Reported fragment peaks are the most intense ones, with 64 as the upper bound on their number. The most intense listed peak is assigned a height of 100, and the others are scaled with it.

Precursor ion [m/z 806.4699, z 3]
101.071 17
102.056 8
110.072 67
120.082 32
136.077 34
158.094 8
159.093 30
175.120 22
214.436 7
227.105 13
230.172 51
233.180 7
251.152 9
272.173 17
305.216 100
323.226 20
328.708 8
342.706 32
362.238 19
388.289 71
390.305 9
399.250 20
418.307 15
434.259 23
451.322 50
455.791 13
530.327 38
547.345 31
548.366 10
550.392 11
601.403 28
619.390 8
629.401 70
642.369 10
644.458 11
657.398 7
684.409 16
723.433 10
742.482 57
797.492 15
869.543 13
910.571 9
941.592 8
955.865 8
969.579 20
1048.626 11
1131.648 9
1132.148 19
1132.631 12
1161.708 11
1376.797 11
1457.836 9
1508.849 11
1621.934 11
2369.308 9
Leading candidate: [TMTpro]-ELHLLMSQLSQEK[TMTpro]PR
Estimated confidence: secure
Calculated monoisotopic mass: 2416.3757 Da
Error: +5.0 ppm
Backbone bonds with an ion: 10 of 14
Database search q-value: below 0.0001
From protein: Mitogen-activated protein kinase kinase kinase 10 (Map3k10, Q66L42)
Residues: 437-451
Organism: Mus musculus
Neutral mass: 2416.388 Da
Interpreted peaks:
- 101.071: Q immonium
- 102.056: E immonium
- 110.072: H immonium
- 158.094: y1-NH3
- 175.120: y1
- 272.173: y2
- 305.216: tag ion
- 342.706: b3²⁺
- 399.250: b4²⁺
- 434.259: b1
- 455.791: b5²⁺
- 547.345: b2
- 684.409: b3
- 797.492: b4
- 910.571: b5
- 1048.626: y6
- 1161.708: y7
- 1376.797: y9

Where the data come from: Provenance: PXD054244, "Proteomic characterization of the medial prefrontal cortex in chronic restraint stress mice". Sample from Mus musculus. Experimental condition: material: medial prefrontal cortex. Enzyme used for proteolysis: trypsin. Data were collected on Orbitrap Fusion Lumos.